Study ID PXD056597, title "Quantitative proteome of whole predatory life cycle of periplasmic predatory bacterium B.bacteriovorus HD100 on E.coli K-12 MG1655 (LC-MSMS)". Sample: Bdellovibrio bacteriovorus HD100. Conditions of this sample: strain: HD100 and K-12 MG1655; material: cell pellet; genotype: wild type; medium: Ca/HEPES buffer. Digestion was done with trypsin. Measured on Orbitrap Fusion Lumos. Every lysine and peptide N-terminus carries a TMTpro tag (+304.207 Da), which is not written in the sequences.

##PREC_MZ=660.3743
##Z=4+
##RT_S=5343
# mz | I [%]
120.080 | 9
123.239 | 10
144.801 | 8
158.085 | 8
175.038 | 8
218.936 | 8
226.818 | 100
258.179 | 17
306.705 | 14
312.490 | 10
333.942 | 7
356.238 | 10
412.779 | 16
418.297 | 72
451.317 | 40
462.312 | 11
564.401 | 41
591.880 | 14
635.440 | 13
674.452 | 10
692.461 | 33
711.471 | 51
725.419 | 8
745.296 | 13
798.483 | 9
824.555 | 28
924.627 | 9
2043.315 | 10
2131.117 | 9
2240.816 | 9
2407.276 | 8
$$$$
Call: LPPVLVGTFGEESGMQGALK
Estimated probability: 90%
Other candidates: none
Calculated monoisotopic mass: 2637.4697 Da
Mass error: -0.6 ppm
Backbone bonds with an ion: 7 of 19
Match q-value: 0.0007
Protein match: Succinyl-diaminopimelate desuccinylase (dapE, Q6MRF8)
Location: 131-150
Stretches of unproven order: P2-V4, V6-Q16
Ion assignments: 418.297: b1 | 711.471: b4 | 564.401: y2 | 451.317: y1 | 692.461: y4 | 824.555: b5 | 635.440: y3 | 674.452: y4-18 | 120.080: imm. F